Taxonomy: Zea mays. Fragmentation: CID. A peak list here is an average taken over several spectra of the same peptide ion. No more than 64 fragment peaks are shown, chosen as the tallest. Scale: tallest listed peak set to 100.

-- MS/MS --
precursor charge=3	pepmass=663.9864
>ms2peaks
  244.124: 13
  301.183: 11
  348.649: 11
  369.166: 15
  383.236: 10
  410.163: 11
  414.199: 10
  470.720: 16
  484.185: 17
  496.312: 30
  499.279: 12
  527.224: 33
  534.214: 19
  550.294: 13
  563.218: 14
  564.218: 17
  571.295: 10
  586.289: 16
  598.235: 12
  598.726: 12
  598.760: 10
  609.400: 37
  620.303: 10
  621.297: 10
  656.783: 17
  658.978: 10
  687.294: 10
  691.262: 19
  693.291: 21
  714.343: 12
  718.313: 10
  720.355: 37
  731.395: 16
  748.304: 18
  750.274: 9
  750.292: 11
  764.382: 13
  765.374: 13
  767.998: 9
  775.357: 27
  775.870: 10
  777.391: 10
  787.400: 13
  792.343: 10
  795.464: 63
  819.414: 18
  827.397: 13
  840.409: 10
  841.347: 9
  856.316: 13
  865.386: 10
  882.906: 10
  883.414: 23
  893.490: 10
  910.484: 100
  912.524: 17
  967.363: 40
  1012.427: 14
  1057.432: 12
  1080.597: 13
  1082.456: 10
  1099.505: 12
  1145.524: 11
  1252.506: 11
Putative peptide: AGPNTHDGC(cam)GIDGELLHVK [very strong, 99%]
Mods: carbamidomethylation on C9
Bonds covered: 13 of 18
Assignments:
  383.24 y_3
  496.31 y_4
  609.40 y_5
  795.46 y_7
  910.48 y_8
  1080.60 y_10
  775.36 y_14++
  882.91 y_16++
  621.30 y_17+++
  693.29 b_7
  750.29 b_8
  967.36 b_10
  484.19 b_10++
  598.24 b_12++
  1252.51 b_13
  691.26 b_14++
  893.49 y_8-NH3
  775.87 y_14++ M+1